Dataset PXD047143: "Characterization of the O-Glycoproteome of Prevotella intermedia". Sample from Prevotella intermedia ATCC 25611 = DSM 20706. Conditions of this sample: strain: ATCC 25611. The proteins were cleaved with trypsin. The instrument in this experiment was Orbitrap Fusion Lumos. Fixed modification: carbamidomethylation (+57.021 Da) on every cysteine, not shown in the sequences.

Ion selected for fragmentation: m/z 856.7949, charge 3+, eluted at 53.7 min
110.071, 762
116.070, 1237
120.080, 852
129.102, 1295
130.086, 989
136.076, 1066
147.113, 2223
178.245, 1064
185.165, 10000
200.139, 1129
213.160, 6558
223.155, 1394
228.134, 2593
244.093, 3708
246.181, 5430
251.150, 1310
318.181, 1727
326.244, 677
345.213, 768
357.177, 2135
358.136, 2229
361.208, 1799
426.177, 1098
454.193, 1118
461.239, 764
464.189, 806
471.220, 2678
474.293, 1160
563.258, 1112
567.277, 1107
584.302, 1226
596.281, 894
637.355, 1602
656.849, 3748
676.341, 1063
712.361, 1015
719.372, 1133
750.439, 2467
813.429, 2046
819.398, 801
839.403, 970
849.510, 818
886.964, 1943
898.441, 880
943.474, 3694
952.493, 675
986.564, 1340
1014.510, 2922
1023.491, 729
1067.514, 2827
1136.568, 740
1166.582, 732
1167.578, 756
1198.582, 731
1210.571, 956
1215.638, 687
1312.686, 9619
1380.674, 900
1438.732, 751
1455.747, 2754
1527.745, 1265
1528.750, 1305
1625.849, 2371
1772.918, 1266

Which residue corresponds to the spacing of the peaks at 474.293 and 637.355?
Here the gap is 163.062, a match for tyrosine (Y) with its residue mass of 163.063.

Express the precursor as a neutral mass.
It is 2567.363 Da, since (m/z − 1.00728) × 3 gives that value.

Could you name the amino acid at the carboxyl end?
Lysine (K).

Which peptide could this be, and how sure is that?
{"VILNENIFGIE[Methyl]PNDHVLYLDVK": "probable"}

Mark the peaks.
110.071 immonium H | 120.080 immonium F | 129.102 y1-H2O | 130.086 y1-NH3 | 136.076 immonium Y | 147.113 y1 | 185.165 a2 | 200.139 LN-CO internal | 213.160 b2 | 228.134 LN internal | 244.093 NE internal | 246.181 y2 | 318.181 IFG internal | 326.244 b3 | 357.177 LNE internal | 358.136 NEN internal | 361.208 y3 | 461.239 FGIE[Methyl] internal | 464.189 PNDH internal | 471.220 LNEN internal | 474.293 y4 | 563.258 PNDHV internal | 637.355 y5 | 656.849 y11^2 | 676.341 PNDHVL internal | 719.372 y12-H2O^2 | 750.439 y6 | 813.429 y14^2 | 849.510 y7 | 886.964 y15^2 | 986.564 y8 | 1215.638 y10 | 1312.686 y11 | 1438.732 y12-NH3 | 1455.747 y12 | 1625.849 y14 | 1772.918 y15

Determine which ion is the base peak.
m/z 185.165 is labelled a2, which refers to the first 2 residues (VI), charge 1+, minus CO.

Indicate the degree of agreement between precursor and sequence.
With a calculated m/z of 856.7951, the error comes to -0.3 ppm.

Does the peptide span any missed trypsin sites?
No, none.